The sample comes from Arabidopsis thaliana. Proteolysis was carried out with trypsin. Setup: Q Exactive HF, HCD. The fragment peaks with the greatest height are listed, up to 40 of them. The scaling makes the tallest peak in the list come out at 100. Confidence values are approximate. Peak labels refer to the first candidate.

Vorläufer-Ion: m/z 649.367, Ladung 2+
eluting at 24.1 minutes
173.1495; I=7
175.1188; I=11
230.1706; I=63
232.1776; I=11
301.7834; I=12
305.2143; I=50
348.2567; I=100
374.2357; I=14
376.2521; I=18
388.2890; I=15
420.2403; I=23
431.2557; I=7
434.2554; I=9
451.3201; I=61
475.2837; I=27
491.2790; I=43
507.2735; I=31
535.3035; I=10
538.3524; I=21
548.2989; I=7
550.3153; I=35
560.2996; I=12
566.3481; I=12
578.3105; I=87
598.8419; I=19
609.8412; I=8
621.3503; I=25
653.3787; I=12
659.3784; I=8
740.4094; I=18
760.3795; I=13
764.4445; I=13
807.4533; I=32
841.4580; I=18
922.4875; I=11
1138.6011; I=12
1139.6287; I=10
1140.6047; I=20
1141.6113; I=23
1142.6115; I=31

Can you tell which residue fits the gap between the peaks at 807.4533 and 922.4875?
A residue mass of 115.0269, that of asparagine (N) with deamidation, matches the observed gap of 115.0342.

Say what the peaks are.
305.2143  cleaved tag
348.2567  a1
376.2521  b1
451.3201  y1
491.2790  b2
538.3524  y2
548.2989  b3
653.3787  y3
760.3795  b5
807.4533  y5
922.4875  y6

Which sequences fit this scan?
[+304.2071]-AN[+0.9840]GPDSK[+304.2071]
Reliability: confident, 99%

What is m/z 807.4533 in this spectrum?
The peak at m/z 807.4533 is y5: the last 5 residues (GPDSK), charge 1+.

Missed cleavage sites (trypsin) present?
Missed sites: 0.